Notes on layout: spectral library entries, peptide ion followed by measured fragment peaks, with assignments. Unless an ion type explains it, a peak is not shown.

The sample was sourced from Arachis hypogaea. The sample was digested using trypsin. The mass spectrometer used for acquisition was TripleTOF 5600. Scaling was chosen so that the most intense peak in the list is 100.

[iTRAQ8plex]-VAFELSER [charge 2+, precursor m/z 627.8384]
175.119 15 y1
287.139 2 y2-NH3
305.212 6 intact tag
374.167 2 y3-NH3
376.290 3 a1
391.197 2 y3
404.277 16 b1
475.310 5 b2
504.280 8 y4
633.328 4 y5
751.434 2 b4
780.386 5 y6
851.439 8 y7
951.547 3 b6
1080.596 2 b7
1254.693 100 precursor
Reliability: 99%

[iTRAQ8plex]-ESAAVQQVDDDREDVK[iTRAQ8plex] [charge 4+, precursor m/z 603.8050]
434.249 14 b1
451.307 43 y1
503.283 23 b2-H2O
521.279 24 b2
533.309 14 y6++
550.388 15 y2
564.330 14 a3
574.317 14 b3-H2O
592.336 64 b3
663.368 100 b4
665.429 11 y3
697.860 20 y9++
753.389 11 y10-NH3++
762.433 49 b5
816.911 12 y11-H2O++
890.497 13 b6
1295.611 40 y8
1522.772 27 y10
1633.790 35 y11-NH3
1650.818 18 y11
Reliability: 99%

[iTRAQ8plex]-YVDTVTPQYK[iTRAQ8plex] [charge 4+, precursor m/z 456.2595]
136.075 80 Y immonium
305.210 37 intact tag
420.243 13 y4++
440.276 45 a1
451.329 33 y1
468.268 100 b1
511.281 11 y6-H2O++
567.340 22 b2
614.387 19 y2
682.363 13 b3
725.416 11 y3-NH3
742.432 9 y3
765.409 20 b4-H2O
783.408 11 b4
839.495 10 y4
Reliability: 99%

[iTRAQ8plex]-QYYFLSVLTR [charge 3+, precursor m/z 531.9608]
136.074 95 Y immonium
175.117 18 y1
213.157 12 internal VL
259.140 10 y2-NH3
276.166 9 y2
305.213 13 intact tag
372.213 11 y3-NH3
389.251 20 y3
405.272 13 a1
433.269 100 b1
488.310 11 y4
568.334 14 a2
575.347 39 y5
596.327 61 b2
688.437 32 y6
731.419 8 a3
759.386 10 b3
835.505 14 y7
906.492 13 b4
Reliability: 99%

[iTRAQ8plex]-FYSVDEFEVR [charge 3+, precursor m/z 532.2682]
136.075 100 Y immonium
158.093 42 y1-NH3
175.116 48 y1
274.193 60 y2
305.207 60 intact tag
392.144 24 internal DEF
403.228 30 y3
424.281 44 a1
452.280 90 b1
550.307 50 y4
587.345 33 a2
615.335 33 b2
679.334 57 y5
684.348 30 b3-H2O
702.356 21 b3
794.354 60 y6
893.440 24 y7
980.445 21 y8
Reliability: 99%

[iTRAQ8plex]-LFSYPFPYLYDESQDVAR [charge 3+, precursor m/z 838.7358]
136.076 88 Y immonium
175.120 55 y1
217.136 37 internal PF-CO
229.124 15 y2-NH3
233.130 75 internal YP-CO
245.129 28 internal PF
246.161 16 y2
261.125 78 internal YP
305.211 39 intact tag
331.126 14 internal SQD
343.164 14 internal QDV
345.224 44 y3
390.294 16 a1
418.293 100 b1
537.364 16 a2
565.359 41 b2
634.395 39 b3-H2O
652.398 42 b3
675.348 21 y6
786.383 15 y7-H2O
787.464 20 a4
797.459 29 b4-H2O
804.380 35 y7
815.453 95 b4
919.416 47 y8
1059.567 40 b6
1082.477 97 y9
1195.574 26 y10
1358.646 15 y11
1455.673 24 y12
Reliability: 99%